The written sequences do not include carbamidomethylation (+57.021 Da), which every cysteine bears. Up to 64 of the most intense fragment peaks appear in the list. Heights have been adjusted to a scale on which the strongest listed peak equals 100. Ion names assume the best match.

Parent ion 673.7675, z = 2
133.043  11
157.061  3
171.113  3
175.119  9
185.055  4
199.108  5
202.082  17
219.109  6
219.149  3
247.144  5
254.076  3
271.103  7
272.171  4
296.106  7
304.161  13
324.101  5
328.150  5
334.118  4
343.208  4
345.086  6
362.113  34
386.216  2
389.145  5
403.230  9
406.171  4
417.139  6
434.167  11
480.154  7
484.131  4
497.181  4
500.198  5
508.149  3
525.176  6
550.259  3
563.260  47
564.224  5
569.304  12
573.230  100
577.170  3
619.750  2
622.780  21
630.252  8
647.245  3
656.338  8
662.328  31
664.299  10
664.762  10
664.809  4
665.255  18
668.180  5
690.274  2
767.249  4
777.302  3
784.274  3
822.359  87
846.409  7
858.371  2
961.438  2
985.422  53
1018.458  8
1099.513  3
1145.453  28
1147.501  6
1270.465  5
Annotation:
| m/z | ion |
|---|---|
| 175.119 | y1 +R |
| 304.161 | y2 +E |
| 403.230 | y3 +V |
| 563.260 | y4 +C |
| 662.328 | y5 +V |
| 822.359 | y6 +C |
| 985.422 | y7 +Y |
| 1145.453 | y8 +C |
| 573.230 | y8 2+ |
| 630.252 | y9 2+ +N |
| 202.082 | b2 +SN |
| 362.113 | b3 +C |
| 525.176 | b4 +Y |
| 784.274 | b6 +CV |
| 564.224 | y8-H2O 2+ |
| 185.055 | b2-NH3 |
| 345.086 | b3-NH3 |
| 508.149 | b4-NH3 |
| 668.180 | b5-NH3 |
| 767.249 | b6-NH3 |
| 334.118 | a3 |
| 497.181 | a4 |
| 664.762 | precursor-H2O 2+ |
| 665.255 | precursor-NH3 2+ |
| 296.106 | CY-CO internal |
| 324.101 | CY internal |
| 484.131 | CYC internal |
| 133.043 | immonium C(cam) |
Candidates:
1. SNCYCVCVER [near certain, 99%]
PTMs: only the fixed ones; Molecular formula: C52H83N17O19S3; Calculated monoisotopic mass: 1345.5213 Da; Precursor mass error: -0.7 ppm; Intensity explained: 74%; Backbone bonds with an ion: 9 of 9; Neutral mass: 1345.520 Da

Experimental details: Experimental condition: run type: standard. The data were collected using HCD fragmentation. The peptides are synthetic standards.